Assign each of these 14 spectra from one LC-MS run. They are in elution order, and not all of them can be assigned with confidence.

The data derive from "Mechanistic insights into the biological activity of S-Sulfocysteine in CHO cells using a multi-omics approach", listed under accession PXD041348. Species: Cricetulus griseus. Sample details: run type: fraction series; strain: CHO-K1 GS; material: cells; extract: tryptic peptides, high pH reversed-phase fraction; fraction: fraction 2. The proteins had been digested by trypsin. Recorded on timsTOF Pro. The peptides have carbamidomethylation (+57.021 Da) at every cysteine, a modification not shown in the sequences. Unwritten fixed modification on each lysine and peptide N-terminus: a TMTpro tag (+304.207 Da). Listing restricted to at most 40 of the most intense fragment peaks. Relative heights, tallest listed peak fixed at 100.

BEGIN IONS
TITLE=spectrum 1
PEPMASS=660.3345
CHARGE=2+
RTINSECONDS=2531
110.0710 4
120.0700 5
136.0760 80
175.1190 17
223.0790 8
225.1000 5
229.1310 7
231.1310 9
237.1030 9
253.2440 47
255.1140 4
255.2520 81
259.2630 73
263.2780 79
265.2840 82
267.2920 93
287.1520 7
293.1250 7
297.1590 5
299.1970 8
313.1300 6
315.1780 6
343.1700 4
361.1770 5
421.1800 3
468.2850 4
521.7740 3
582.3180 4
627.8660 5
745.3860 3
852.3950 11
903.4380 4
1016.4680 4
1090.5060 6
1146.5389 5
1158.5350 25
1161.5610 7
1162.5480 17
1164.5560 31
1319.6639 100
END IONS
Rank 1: YNYASNQR (confidence 65%)
Identified fragments: 1319.6639 precursor | 136.0760 immonium Y | 175.1190 y1 | 852.3950 y7 | 903.4380 b5 | 582.3180 b2 | 468.2850 b1 | 745.3860 b3

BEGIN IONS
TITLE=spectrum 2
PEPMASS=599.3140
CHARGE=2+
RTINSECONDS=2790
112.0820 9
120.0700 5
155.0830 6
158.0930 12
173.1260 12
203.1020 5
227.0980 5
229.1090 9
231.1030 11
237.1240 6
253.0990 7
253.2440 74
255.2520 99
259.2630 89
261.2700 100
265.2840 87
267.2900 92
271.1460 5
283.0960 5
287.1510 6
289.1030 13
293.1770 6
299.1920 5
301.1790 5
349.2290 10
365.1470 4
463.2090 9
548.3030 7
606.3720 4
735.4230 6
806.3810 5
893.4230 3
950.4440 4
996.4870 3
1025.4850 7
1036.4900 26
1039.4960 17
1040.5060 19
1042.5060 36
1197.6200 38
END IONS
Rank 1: SLTEAGCR (confidence 55%)
Identified fragments: 1197.6200 precursor | 158.0930 y1-NH3 | 463.2090 y4 | 735.4230 b4 | 806.3810 y7 | 606.3720 b3

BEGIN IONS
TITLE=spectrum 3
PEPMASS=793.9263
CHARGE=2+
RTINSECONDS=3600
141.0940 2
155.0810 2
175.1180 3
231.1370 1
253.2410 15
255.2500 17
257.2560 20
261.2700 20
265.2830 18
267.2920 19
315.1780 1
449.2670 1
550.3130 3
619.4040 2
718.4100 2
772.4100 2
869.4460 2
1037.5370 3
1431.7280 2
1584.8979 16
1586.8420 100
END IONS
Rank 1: GSTPAPGSPGEGLR (confidence 90%)
Identified fragments: 1586.8420 precursor | 1037.5370 y11 | 175.1180 y1 | 550.3130 b3 | 869.4460 y9 | 718.4100 b5 | 449.2670 b2

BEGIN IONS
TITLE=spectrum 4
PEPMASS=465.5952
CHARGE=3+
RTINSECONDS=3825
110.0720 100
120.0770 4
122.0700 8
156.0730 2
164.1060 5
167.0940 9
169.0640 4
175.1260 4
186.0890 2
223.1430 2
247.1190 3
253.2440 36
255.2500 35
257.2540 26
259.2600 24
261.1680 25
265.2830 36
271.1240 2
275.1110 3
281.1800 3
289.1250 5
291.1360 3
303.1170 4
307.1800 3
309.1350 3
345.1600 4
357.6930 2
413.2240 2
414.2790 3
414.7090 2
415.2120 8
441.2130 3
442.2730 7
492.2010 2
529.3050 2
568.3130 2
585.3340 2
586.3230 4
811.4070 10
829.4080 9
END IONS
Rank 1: HSGQDVHVVL (confidence 50%)
Identified fragments: 110.0720 immonium H | 811.4070 b5-H2O | 829.4080 b5 | 415.2120 b5^2 | 442.2730 b1 | 586.3230 b3 | 414.2790 a1 | 529.3050 b2 | 568.3130 b3-H2O | 357.6930 b4^2

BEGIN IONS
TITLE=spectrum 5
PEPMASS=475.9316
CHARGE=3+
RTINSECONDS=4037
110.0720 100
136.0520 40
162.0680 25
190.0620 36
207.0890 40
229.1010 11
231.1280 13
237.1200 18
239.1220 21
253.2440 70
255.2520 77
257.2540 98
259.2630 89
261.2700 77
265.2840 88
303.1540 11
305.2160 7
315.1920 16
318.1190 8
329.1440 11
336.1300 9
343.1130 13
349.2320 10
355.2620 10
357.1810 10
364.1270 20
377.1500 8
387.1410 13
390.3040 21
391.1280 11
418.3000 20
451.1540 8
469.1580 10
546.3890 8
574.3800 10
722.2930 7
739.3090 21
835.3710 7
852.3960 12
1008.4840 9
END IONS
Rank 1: unknown

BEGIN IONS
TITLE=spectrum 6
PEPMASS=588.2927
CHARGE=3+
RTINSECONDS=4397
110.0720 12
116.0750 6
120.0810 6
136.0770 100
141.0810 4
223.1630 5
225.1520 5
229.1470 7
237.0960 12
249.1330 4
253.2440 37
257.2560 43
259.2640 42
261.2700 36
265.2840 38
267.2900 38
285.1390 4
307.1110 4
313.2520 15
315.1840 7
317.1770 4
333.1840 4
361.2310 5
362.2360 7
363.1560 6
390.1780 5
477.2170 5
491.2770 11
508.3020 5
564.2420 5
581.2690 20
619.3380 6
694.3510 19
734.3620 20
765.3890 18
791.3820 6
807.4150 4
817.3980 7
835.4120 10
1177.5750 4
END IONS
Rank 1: GEQDTYAISSYS(-h2o)R (confidence 65%); or GEQDTYAISS(-h2o)YSR (confidence 10%); or GEQDTYAIS(-h2o)SYSR (confidence 10%)
The peaks do not settle the modification site.
Identified fragments under the best match: 136.0770 immonium Y | 581.2690 y5 | 734.3620 b4 | 694.3510 y6 | 765.3890 y7 | 491.2770 b2 | 835.4120 b5 | 817.3980 b5-H2O | 362.2360 b1 | 619.3380 b3 | 564.2420 y5-NH3 | 390.1780 y3-NH3 | 807.4150 a5

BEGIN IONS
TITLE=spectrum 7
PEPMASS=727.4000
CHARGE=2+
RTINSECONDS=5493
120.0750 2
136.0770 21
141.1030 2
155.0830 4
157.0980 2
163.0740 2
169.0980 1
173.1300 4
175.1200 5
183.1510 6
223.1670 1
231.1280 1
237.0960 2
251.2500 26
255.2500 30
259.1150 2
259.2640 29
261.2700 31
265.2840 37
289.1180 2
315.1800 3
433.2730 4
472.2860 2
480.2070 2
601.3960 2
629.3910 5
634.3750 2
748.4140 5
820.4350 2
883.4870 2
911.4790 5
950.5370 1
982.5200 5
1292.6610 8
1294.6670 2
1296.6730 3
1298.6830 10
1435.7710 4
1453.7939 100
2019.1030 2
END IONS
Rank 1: SLENYAPLSR (confidence 80%)
Identified fragments: 1453.7939 precursor | 136.0770 immonium Y | 175.1200 y1 | 748.4140 b4 | 911.4790 b5 | 982.5200 b6 | 820.4350 y7 | 634.3750 b3 | 472.2860 y4 | 883.4870 a5

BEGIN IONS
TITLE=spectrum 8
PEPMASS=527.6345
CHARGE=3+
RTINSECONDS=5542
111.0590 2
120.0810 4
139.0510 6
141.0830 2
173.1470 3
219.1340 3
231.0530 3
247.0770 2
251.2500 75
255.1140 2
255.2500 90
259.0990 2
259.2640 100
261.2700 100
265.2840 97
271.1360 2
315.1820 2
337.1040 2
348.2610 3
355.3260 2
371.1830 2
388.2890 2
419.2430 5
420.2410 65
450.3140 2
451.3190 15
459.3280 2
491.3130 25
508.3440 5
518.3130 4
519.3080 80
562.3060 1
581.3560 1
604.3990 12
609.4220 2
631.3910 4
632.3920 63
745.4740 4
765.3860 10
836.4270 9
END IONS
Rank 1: DVIIAD(-h2o)CGK (confidence 90%)
Identified fragments: 519.3080 b2 | 420.2410 b1 | 632.3920 b3 | 491.3130 a2 | 451.3190 y1 | 604.3990 a3 | 765.3860 y4 | 836.4270 y5 | 508.3440 y2 | 745.4740 b4

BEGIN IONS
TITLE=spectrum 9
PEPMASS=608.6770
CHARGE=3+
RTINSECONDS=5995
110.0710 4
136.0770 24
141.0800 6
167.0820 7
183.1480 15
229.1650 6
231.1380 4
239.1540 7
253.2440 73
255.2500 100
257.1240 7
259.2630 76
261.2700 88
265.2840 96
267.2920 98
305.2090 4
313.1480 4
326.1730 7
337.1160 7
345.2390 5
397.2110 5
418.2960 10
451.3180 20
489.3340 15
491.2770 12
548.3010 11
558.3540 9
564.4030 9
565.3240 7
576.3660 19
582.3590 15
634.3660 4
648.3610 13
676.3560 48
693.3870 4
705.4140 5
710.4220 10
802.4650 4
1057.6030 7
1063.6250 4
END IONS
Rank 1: GEGQPIDIQMK (confidence 90%)
Identified fragments: 676.3560 b4 | 451.3180 y1 | 582.3590 y2 | 648.3610 a4 | 491.2770 b2 | 548.3010 b3 | 710.4220 y3 | 693.3870 y3-NH3

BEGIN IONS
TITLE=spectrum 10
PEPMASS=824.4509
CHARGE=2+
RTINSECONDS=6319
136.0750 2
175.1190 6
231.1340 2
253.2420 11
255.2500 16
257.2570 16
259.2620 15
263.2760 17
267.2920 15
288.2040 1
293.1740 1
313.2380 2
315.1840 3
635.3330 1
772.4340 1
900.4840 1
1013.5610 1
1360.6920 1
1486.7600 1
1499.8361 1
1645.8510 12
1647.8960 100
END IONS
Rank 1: SQDLGAAALNDLR (confidence 90%)
Identified fragments: 1647.8960 precursor | 175.1190 y1 | 635.3330 b3 | 900.4840 y9 | 1013.5610 y10 | 772.4340 y7 | 288.2040 y2 | 1360.6920 b11

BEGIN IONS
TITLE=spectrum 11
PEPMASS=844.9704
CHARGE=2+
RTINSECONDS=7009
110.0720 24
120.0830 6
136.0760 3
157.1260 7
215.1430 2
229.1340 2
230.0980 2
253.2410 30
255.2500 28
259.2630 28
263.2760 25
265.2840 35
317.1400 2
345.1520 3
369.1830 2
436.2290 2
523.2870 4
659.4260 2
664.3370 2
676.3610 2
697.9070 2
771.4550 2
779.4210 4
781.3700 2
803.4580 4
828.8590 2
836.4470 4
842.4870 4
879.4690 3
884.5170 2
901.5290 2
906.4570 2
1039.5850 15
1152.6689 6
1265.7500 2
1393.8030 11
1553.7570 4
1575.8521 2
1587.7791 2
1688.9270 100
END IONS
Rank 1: VAVNDVHLLQYN (confidence 70%)
Identified fragments: 1688.9270 precursor | 110.0720 immonium H | 1039.5850 b7 | 1393.8030 b10 | 1152.6689 b8 | 803.4580 b5 | 836.4470 precursor-NH3^2 | 136.0760 immonium Y | 1265.7500 b9 | 884.5170 b6-H2O

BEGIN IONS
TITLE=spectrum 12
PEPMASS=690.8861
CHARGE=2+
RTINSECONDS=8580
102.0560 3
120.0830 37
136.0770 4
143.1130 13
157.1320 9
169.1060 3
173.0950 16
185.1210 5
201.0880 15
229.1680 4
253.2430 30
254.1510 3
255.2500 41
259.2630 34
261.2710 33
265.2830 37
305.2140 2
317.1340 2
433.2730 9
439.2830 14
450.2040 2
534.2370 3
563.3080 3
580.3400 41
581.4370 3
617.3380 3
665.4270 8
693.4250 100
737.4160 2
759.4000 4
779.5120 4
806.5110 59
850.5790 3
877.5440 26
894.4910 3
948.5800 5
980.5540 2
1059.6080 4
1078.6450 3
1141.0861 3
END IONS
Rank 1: QFLLAAEAVD (confidence 98%)
Identified fragments: 693.4250 b3 | 806.5110 b4 | 580.3400 b2 | 120.0830 immonium F | 877.5440 b5 | 201.0880 int(AE) | 433.2730 b1 | 665.4270 a3 | 948.5800 b6 | 1059.6080 b7-H2O | 563.3080 b2-NH3 | 102.0560 immonium E | 305.2140 intact tag

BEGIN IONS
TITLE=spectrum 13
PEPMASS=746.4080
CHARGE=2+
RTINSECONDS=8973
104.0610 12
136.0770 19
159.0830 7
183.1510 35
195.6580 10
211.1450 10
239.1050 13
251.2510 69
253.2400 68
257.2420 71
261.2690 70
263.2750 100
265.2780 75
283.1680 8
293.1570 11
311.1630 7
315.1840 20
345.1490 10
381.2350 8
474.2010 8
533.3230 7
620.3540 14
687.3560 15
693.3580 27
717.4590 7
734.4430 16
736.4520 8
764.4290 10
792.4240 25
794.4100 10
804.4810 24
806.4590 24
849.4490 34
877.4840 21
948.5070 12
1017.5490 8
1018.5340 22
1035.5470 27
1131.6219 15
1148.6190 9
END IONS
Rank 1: ICDVGVSLPLD (confidence 75%)
Identified fragments: 849.4490 b5 | 693.3580 b3 | 1035.5470 b7 | 792.4240 b4 | 948.5070 b6 | 764.4290 a4 | 1148.6190 b8 | 1017.5490 b7-H2O

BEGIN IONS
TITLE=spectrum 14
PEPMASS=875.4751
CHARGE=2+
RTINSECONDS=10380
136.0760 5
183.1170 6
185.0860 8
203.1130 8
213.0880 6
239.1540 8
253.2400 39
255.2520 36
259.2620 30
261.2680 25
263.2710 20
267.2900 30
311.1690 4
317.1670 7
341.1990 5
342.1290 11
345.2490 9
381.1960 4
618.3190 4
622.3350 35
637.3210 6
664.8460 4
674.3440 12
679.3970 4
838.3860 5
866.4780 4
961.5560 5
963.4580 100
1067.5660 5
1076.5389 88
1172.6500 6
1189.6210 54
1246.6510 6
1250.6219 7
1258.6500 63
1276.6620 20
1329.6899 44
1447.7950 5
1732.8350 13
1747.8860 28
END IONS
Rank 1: DTTPDELLSAVLTA (confidence 75%)
Identified fragments: 963.4580 b6 | 1076.5389 b7 | 1258.6500 b9-H2O | 1189.6210 b8 | 1329.6899 b10-H2O | 622.3350 b3 | 1276.6620 b9 | 342.1290 int(PDE) | 213.0880 int(PD) | 866.4780 precursor-H2O^2